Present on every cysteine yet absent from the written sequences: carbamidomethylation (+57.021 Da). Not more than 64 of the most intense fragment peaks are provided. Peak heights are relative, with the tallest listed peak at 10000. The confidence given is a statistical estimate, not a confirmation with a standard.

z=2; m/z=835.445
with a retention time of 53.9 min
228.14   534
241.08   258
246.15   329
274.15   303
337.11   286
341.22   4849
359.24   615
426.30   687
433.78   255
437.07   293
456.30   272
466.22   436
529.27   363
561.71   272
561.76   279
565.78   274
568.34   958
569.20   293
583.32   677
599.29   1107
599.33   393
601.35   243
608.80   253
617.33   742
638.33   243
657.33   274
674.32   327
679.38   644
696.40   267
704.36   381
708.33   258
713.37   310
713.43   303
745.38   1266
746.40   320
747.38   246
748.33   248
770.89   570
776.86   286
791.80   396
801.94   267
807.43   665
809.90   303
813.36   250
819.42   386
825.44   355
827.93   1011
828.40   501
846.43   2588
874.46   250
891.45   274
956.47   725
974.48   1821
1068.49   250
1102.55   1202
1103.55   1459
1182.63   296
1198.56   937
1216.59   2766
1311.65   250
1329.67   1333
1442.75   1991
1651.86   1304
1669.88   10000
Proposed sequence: INLLNQQTQEELAR
Confidence in the match: near certain, 99%
Formula: C70H120N22O25 | Explained intensity: 70% | Bonds covered: 11 of 13 | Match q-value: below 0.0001 | Species: Bos taurus | Neutral mass: 1668.875 Da | Order taken from the database: I1-N2, A13-R14
Ions assigned:
228.14   534 b2+
241.08   258 ?
246.15   329 y2+
274.15   303 ?
337.11   286 ?
341.22   4849 b3+
359.24   615 y3+
426.30   687 ?
433.78   255 ?
437.07   293 ?
456.30   272 ?
466.22   436 ?
529.27   363 ?
561.71   272 ?
561.76   279 ?
565.78   274 ?
568.34   958 b5+
569.20   293 ?
583.32   677 ?
599.29   1107 ?
599.33   393 ?
601.35   243 ?
608.80   253 y10++
617.33   742 y5+
638.33   243 ?
657.33   274 ?
674.32   327 ?
679.38   644 b6-NH3+
696.40   267 b6+
704.36   381 ?
708.33   258 ?
713.37   310 y12-NH3++
713.43   303 ?
745.38   1266 y6+
746.40   320 ?
747.38   246 ?
748.33   248 ?
770.89   570 ?
776.86   286 ?
791.80   396 ?
801.94   267 ?
807.43   665 b7-NH3+
809.90   303 ?
813.36   250 ?
819.42   386 ?
825.44   355 ?
827.93   1011 ?
828.40   501 ?
846.43   2588 y7+
874.46   250 ?
891.45   274 ?
956.47   725 y8-H2O+
974.48   1821 y8+
1068.49   250 ?
1102.55   1202 y9+
1103.55   1459 y9+ iso1
1182.63   296 b10+
1198.56   937 y10-H2O+
1216.59   2766 y10+
1311.65   250 b11+
1329.67   1333 y11+
1442.75   1991 y12+
1651.86   1304 ?
1669.88   10000 parent+

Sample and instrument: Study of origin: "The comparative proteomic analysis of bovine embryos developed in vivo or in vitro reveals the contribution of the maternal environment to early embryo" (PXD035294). Sampled organism(s): Bos taurus. The study compares the proteome of bovine embryos developed in vivo (recovered from superovulated, inseminated donors) with embryos produced in vitro, to assess the maternal contribution to early development. Pools of 4 grade-1 embryos at five stages (4-6 cell, 8-12 cell, morula, compact morula, blastocyst) were analysed by label-free quantitative nanoLC-MS/MS, with 3-4 pools per origin and stage. Conditions of this sample: material: pool of 4 embryos; time: blastocyst. Proteins were subjected to digestion with trypsin. What were the spectra measured on? timsTOF.